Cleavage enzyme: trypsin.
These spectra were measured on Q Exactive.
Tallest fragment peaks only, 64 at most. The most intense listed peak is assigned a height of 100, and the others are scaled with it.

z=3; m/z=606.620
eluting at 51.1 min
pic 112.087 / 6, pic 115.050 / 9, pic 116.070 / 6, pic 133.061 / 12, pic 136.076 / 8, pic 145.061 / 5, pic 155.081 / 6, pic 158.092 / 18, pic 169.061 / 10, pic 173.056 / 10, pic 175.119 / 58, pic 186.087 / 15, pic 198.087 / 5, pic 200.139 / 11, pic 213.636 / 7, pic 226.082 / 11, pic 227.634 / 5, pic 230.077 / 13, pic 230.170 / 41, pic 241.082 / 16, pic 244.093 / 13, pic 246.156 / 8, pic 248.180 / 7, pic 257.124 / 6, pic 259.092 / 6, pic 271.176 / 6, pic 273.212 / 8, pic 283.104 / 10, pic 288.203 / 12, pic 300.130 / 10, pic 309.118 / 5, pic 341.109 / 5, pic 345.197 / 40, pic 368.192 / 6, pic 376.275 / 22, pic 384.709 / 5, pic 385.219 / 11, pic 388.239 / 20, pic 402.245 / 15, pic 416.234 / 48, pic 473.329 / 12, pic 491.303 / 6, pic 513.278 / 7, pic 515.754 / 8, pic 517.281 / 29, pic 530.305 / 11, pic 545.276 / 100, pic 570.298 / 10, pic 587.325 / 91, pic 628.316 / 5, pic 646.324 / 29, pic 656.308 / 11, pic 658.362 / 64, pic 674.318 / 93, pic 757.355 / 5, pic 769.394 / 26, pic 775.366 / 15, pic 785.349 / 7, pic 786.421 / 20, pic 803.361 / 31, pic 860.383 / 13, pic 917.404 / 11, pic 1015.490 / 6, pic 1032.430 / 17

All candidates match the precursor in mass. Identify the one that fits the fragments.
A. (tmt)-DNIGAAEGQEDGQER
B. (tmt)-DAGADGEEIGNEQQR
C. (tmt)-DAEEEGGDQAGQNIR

Candidate C, (tmt)-DAEEEGGDQAGQNIR.

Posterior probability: 0.99
Fragment annotation: 175.119 is y1+, 288.203 is y2+, 402.245 is y3+, 530.305 is y4+, 587.325 is y5+, 658.362 is y6+, 786.421 is y7+, 1015.490 is y10+, 345.197 is b1+, 416.234 is b2+, 545.276 is b3+, 674.318 is b4+, 803.361 is b5+, 860.383 is b6+, 917.404 is b7+, 1032.430 is b8+, 158.092 is y1-NH3+, 271.176 is y2-NH3+, 385.219 is y3-NH3+, 513.278 is y4-NH3+, 570.298 is y5-NH3+, 769.394 is y7-NH3+, 656.308 is b4-H2O+, 785.349 is b5-H2O+, 388.239 is a2+, 517.281 is a3+, 646.324 is a4+, 775.366 is a5+, 115.050 is int GG, 145.061 is int GD-CO, 173.056 is int GD, 186.087 is int GQ, 230.077 is int GGD, 241.082 is int EE-H2O, 244.093 is int DQ, 257.124 is int QAG, 259.092 is int EE, 300.130 is int GQN, 112.087 is imm. R-NH3, 230.170 is whole tag